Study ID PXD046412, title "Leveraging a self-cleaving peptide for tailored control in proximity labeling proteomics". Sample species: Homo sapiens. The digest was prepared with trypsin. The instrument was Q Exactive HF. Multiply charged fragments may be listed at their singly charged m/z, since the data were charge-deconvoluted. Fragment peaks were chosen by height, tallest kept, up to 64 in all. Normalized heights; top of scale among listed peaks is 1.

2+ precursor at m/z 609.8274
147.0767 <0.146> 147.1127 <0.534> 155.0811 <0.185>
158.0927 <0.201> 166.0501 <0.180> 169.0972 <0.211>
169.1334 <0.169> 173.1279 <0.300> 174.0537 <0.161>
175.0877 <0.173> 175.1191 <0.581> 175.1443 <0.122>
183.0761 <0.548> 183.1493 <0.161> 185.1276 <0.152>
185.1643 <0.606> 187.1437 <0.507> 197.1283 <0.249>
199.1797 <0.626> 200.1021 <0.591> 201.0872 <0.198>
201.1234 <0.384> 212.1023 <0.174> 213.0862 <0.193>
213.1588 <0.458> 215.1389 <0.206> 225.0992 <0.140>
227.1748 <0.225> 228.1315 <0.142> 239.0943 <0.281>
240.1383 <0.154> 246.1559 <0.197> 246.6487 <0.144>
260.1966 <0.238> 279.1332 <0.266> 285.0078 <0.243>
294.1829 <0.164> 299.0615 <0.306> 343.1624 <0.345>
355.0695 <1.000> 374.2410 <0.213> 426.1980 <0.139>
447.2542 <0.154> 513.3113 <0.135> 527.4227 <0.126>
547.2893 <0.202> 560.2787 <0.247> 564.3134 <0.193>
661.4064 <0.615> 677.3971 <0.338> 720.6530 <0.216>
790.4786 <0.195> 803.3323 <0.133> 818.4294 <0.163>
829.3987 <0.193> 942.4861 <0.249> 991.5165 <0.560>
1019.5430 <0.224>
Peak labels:
- y1 +K, 147.1127
- y2 +I, 260.1966
- y3 +N, 374.2410
- y4 +W(kyn), 564.3134
- y5 +I, 677.3971
- y6 +L, 790.4786
- y8 +ND, 1019.5430
- b2 +AQ, 200.1021
- y4-NH3, 547.2893
- b2-NH3, 183.0761
- int(NDL), 343.1624
Putative peptide: AQNDLIW(kyn)NIK
Reliability: fairly high
Precursor error: -0.2 ppm; Bonds covered: 7 of 9; Taxon: Homo sapiens